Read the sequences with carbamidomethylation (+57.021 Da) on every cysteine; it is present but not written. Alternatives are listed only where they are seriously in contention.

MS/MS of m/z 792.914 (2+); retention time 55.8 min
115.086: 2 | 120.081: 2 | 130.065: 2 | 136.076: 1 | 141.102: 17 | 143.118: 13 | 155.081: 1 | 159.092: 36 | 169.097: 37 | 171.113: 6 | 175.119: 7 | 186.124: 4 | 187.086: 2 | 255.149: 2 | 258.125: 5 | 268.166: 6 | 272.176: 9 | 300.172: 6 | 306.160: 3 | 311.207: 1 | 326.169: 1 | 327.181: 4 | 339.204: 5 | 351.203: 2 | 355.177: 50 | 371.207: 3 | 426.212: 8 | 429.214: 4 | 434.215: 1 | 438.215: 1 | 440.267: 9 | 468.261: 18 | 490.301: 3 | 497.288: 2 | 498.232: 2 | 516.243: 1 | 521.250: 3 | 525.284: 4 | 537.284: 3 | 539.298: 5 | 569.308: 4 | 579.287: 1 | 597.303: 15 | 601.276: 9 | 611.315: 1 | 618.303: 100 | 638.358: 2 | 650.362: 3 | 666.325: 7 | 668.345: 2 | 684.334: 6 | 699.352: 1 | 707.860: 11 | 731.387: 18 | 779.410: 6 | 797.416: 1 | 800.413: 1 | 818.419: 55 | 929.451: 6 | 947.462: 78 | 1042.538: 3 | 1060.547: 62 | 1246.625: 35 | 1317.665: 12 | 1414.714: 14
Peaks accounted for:
141.102 int PA-28
143.118 a2
159.092 immonium W
169.097 int PA
171.113 b2
175.119 y1
258.125 int AW
268.166 b3
272.176 int WL-28
300.172 int WL
306.160 y2
311.207 a4
339.204 b4
355.177 int PAW
371.207 int AWL
429.214 int WLE
434.215 y3
468.261 int PAWL
497.288 a5
516.243 int WLES
521.250 y4
525.284 b5
597.303 int PAWLE
601.276 y5-17
618.303 y5
684.334 int PAWLES
699.352 y12-17^2
707.860 y12^2
731.387 y6
800.413 y7-18
818.419 y7
929.451 y8-18
947.462 y8
1042.538 y9-18
1060.547 y9
1246.625 y10
1317.665 y11
1414.714 y12
Leading candidate: AVPAWLESIPSQMR - high, 99%
Modifications: none | Monoisotopic mass: 1583.8130 Da | From protein: Small ribosomal subunit protein uS4 (rpsD, Q0RRP4) | Taxon: Frankia alni | Neutral mass: 1583.813 Da | Stretches of unproven order: A1-V2

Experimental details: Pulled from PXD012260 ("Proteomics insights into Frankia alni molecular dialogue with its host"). The sample was prepared from Frankia alni ACN14a. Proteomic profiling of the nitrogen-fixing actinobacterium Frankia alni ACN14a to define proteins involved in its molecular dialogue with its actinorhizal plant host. Proteins briefly run into SDS-PAGE, excised as a single band, trypsin-digested; peptides analysed by nanoLC-MS/MS on a Q Exactive HF. Conditions of this sample: strain: ACN14a. The peptides come from proteins digested with trypsin.